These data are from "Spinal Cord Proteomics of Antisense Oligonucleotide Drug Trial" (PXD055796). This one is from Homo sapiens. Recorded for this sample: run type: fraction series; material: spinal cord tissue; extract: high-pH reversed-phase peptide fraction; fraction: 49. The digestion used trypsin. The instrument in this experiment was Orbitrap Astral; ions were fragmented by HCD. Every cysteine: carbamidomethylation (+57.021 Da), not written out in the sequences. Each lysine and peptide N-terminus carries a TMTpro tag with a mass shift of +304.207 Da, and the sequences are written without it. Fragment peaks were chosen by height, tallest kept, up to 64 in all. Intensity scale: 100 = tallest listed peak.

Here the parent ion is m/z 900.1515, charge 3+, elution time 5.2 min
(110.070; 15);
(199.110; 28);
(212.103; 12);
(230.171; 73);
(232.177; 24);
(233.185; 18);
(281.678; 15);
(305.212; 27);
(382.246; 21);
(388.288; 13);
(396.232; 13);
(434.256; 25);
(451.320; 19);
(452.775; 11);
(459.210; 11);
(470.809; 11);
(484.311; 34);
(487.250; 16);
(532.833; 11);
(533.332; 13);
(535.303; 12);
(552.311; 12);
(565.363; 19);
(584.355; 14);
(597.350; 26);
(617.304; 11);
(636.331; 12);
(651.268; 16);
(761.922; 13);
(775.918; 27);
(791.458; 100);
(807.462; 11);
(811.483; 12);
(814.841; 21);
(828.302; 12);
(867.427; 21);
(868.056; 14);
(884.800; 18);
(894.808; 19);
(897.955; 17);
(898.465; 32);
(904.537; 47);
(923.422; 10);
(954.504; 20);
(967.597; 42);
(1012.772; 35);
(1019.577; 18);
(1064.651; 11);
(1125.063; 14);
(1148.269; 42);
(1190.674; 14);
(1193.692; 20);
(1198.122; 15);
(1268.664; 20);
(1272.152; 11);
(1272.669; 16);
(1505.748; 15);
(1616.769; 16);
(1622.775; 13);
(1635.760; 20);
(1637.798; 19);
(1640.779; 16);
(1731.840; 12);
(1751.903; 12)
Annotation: y4 (791.458), y5 (904.537), b3 (967.597), b3(2+) (484.311), tag ion (305.212), b8(2+) (775.918), b5(2+) (597.350), b1 (434.256), b11(2+) (954.504), b5 (1193.692), y1 (451.320), y2 (565.363), y6 (1019.577), b10(2+) (897.955), y11-H2O (1616.769), y10 (1505.748), y4(2+) (396.232), b4(2+) 13C (533.332), y12 (1731.840), b2 (535.303), b4(2+) (532.833), y5(2+) (452.775), b4 (1064.651)
Possible identities:
#1 ETKPEPMEEDLPENK: confident, 99%
Mods: only the fixed ones
Monoisotopic mass: 2697.4353 Da
Error: -1.0 ppm
Matched intensity: 43%
From protein: Stress-induced-phosphoprotein 1 (STIP1, P31948)
Location: 208-222
Taxon: Homo sapiens
Order not shown by the fragments: P6-E8, P12-E13